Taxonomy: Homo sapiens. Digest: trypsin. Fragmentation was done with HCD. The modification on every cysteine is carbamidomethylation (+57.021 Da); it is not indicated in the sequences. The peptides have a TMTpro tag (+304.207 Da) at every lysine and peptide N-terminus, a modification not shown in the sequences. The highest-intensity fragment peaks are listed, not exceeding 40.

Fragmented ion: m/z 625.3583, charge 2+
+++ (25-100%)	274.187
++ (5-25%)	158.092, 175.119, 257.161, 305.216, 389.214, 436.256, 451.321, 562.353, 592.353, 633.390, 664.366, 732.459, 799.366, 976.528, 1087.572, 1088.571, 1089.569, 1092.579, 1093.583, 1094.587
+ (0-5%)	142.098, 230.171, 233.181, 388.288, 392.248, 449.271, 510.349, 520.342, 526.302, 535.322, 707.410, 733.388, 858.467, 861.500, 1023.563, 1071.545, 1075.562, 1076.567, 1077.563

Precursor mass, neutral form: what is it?
The expression (m/z − 1.00728) × 2 evaluates to 1248.702 Da.

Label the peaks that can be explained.
y1-NH3+ at 158.092, y1+ at 175.119, y2-NH3+ at 257.161, y2+ at 274.187, tag ion at 305.216, y3+ at 389.214, b1+ at 392.248, b2+ at 449.271, b3+ at 562.353, b4+ at 633.390, b5+ at 732.459, y8+ at 858.467, b6+ at 861.500, b7+ at 976.528

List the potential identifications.
SGLAVEDVR (confidence 99%)

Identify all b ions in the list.
b1, b2, b3, b4, b5, b6 and b7.